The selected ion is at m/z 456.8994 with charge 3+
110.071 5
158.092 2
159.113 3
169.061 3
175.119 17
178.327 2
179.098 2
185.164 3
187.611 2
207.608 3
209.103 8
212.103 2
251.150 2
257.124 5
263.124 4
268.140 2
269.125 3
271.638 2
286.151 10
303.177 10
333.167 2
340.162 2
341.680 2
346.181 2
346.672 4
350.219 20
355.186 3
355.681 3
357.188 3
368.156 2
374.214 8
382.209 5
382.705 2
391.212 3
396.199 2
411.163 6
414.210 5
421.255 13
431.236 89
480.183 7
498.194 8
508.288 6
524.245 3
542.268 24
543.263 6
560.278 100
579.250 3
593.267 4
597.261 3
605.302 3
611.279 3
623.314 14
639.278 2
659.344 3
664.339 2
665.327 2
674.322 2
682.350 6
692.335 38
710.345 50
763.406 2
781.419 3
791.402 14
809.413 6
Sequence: VIHASDSVEGAQR
ID confidence: almost certain
Other candidates: -
Modifications: none | Elemental formula: C56H93N19O21 | Calculated mass: 1367.6793 Da | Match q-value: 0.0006 | From protein: Nucleoside diphosphate kinase, mitochondrial (NME4, O00746) | Position in protein: 149-161 | Observed mass: 1367.676 Da
Fragment ions:
y1 +R: 175.119
y2 +Q: 303.177
y3 +A: 374.214
y3^2: 187.611
y4 +G: 431.236
y5 +E: 560.278
y6 +V: 659.344
b3 +VIH: 350.219
b4 +A: 421.255
b5 +S: 508.288
b6 +D: 623.314
b7 +S: 710.345
b7^2: 355.681
b8 +V: 809.413
y1-17: 158.092
y2-17: 286.151
y3-17: 357.188
y3-17^2: 179.098
y4-17: 414.210
y4-17^2: 207.608
y5-18: 542.268
y5-18^2: 271.638
b6-18: 605.302
b7-18: 692.335
b7-18^2: 346.672
b8-18: 791.402
a2: 185.164
a7: 682.350
a8: 781.419
int. HA: 209.103
int. IH: 251.150
int. GAQ: 257.124
int. HASD: 411.163
Imm-H: 110.071

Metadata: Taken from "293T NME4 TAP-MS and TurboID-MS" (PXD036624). Biological source: Homo sapiens. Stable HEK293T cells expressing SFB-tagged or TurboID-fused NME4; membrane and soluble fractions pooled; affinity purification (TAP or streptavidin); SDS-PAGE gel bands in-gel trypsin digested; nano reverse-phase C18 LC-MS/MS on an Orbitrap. Sample details: strain: HEK293T; material: cells; treatment: bait: NME4. Enzyme: trypsin. Instrument: Q Exactive HF (fragmentation by HCD).